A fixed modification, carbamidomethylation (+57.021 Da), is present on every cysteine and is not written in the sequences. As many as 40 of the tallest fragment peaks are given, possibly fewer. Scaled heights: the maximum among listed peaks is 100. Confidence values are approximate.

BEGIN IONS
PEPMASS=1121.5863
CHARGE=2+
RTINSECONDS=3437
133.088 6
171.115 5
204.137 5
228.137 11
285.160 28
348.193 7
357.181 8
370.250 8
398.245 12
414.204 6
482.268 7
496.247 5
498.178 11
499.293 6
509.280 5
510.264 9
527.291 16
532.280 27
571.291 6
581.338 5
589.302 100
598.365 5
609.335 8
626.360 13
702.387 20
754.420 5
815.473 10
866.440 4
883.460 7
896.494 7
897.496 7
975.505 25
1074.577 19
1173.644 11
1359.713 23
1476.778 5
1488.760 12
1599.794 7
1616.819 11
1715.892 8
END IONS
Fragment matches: 589.30 [y7], 285.16 [b3], 532.28 [y6], 975.51 [y10], 1359.71 [y14], 702.39 [y8], 1074.58 [y11], 527.29 [b5], 626.36 [b6], 1488.76 [y15], 398.25 [b4], 1616.82 [y16], 228.14 [internal LN], 1173.64 [y12], 815.47 [y9], 510.26 [b5-NH3], 370.25 [a4], 357.18 [internal NLE], 609.34 [b6-NH3], 1715.89 [y17], 1599.79 [y16-NH3], 883.46 [b8], 348.19 [y4], 571.29 [y7-H2O], 414.20 [internal VQEG], 499.29 [a5], 171.12 [b2], 509.28 [b5-H2O], 204.14 [y2], 754.42 [b7], 598.37 [a6], 866.44 [b8-NH3]
Candidates:
- GLNLEVQEGEVVCLIGPSGSGK (0.99)
PTMs: only the fixed ones
Precursor mass error: +12.0 ppm
Share of listed intensity explained: 89%
Bonds covered: 16 of 21

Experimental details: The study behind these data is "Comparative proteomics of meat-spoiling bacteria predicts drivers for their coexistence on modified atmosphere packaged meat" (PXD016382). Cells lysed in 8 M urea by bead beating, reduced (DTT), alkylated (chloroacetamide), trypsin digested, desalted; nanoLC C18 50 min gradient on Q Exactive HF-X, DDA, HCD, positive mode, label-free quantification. Recorded for this sample: material: bacterial cells; medium: meat simulation medium; time: exponential growth phase. Enzymatic digestion was performed using trypsin. Fragment spectra were generated by HCD and measured on Q Exactive HF-X.